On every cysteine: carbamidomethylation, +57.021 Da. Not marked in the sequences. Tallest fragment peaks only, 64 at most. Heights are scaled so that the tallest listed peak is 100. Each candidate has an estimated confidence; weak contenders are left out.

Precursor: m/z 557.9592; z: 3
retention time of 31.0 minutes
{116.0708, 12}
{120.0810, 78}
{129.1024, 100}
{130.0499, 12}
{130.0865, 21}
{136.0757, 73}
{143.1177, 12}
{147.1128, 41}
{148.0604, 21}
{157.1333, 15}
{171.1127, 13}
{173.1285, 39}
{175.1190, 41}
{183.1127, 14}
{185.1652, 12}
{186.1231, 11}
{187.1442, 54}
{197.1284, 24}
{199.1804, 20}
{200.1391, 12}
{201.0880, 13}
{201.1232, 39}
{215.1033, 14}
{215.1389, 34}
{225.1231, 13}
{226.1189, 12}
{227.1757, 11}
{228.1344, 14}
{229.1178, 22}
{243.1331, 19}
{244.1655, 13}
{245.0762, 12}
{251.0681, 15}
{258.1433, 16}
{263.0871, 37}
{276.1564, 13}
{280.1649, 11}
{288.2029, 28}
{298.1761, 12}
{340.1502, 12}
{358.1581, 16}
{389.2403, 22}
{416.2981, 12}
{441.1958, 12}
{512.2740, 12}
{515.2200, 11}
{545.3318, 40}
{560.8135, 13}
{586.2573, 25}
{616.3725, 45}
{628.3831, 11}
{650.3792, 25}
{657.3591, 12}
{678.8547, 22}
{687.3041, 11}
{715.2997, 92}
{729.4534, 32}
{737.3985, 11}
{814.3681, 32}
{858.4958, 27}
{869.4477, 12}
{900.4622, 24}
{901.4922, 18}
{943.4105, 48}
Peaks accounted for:
ion	m/z
y1	147.1128
y2	276.1564
y3	389.2403
y5	545.3318
y6	616.3725
y7	729.4534
y8	858.4958
b4	515.2200
b5	586.2573
b6	715.2997
b6(2+)	358.1581
b7	814.3681
b8	943.4105
y1-18	129.1024
y1-17	130.0865
y2-18	258.1433
a6	687.3041
internal AGV	228.1344
Sequences that fit:
1. ERDNAEVELAGVLEK	0.99
PTMs: none; Monoisotopic mass: 1670.8475 Da; Precursor error: +4.9 ppm; Cleavages seen: 10 of 14

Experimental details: Taxonomy: Pocillopora acuta. Sample conditions: material: whole larvae (pool of 10); time: planula larva. The protein sample was treated with trypsin for digestion. Spectra were recorded on Q Exactive HF using HCD fragmentation.